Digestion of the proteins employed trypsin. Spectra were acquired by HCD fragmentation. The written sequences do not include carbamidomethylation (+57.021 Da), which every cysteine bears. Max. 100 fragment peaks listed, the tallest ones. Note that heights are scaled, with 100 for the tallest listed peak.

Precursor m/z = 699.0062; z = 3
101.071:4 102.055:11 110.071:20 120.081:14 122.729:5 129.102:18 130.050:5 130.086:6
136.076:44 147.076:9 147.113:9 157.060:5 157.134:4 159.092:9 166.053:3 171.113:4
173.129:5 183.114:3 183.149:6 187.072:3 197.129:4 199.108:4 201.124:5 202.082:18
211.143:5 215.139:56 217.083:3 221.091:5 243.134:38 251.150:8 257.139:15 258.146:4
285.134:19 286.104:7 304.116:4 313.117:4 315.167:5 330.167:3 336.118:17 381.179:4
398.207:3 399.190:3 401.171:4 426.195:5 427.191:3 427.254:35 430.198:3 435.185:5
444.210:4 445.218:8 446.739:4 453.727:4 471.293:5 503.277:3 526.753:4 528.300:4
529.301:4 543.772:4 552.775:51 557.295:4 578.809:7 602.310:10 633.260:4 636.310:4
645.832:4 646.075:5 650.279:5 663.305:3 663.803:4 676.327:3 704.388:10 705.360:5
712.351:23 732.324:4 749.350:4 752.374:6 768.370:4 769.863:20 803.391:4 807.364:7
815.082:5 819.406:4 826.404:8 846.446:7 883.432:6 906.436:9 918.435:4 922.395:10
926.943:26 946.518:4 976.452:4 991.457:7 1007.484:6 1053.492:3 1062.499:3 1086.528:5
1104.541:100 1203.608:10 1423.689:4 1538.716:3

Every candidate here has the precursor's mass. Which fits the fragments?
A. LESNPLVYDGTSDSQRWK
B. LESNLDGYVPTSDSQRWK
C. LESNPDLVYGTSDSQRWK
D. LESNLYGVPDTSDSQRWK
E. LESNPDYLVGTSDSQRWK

Chosen: B (LESNLDGYVPTSDSQRWK). Matching b and y ions: 13 for A, 22 for B, 13 for C, 16 for D and 13 for E.

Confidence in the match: 0.99
Fragment assignments: Q immonium 101.071, E immonium 102.055, y1-H2O 129.102, y1-NH3 130.086, Y immonium 136.076, y1 147.113, W immonium 159.092, int(PT-CO) 171.113, int(VP) 197.129, int(PT) 199.108, int(SN) 202.082, a2 215.139, int(ES) 217.083, int(GY) 221.091, b2 243.134, int(TSD-H2O) 286.104, int(TSD) 304.116, int(SNL) 315.167, b3 330.167, int(DGY) 336.118, b4-H2O 426.195, b4-NH3 427.191, int(DGYV) 435.185, b4 444.210, y7-NH3++ 445.218, y7++ 453.727, y9-H2O++ 543.772, y9++ 552.775, b5 557.295, y10++ 602.310, y5 704.388, y12++ 712.351, y13++ 769.863, y6 819.406, y14++ 826.404, y15++ 883.432, y7 906.436, y16-NH3++ 918.435, y16++ 926.943, b9 991.457, y8 1007.484, y9-H2O 1086.528, y9 1104.541, y10 1203.608, y12 1423.689, y13 1538.716